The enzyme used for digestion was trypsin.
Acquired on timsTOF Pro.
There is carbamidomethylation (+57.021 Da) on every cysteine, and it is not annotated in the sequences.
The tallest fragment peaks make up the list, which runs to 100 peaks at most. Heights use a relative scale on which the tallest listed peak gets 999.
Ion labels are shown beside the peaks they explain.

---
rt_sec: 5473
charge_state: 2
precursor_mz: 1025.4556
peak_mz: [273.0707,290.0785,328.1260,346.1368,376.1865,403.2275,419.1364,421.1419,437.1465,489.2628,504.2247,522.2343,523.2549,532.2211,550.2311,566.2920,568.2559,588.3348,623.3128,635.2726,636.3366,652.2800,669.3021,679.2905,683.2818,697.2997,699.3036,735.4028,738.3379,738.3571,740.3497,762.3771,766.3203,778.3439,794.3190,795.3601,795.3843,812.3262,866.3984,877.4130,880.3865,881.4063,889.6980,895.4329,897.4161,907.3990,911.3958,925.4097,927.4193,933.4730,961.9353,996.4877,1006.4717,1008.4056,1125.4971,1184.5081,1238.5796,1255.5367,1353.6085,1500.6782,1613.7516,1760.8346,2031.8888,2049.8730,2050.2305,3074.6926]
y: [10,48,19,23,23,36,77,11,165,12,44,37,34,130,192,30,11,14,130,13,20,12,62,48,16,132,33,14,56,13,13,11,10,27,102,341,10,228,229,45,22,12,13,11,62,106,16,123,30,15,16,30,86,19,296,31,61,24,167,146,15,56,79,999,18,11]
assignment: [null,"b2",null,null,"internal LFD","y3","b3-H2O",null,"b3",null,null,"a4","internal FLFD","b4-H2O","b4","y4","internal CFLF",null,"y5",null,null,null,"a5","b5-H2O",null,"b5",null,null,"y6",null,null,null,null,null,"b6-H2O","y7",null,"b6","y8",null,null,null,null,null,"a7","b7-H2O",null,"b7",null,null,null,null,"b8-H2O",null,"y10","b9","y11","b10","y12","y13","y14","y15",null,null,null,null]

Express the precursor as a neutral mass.
Subtract 1.00728 from the m/z and multiply the result by 2: 2048.897 Da.

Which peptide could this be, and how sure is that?
1. ECFLFDLVCAGDGYEVR	almost certain

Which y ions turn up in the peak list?
y3, y4, y5, y6, y7, y8, y10, y11, y12, y13, y14 and y15.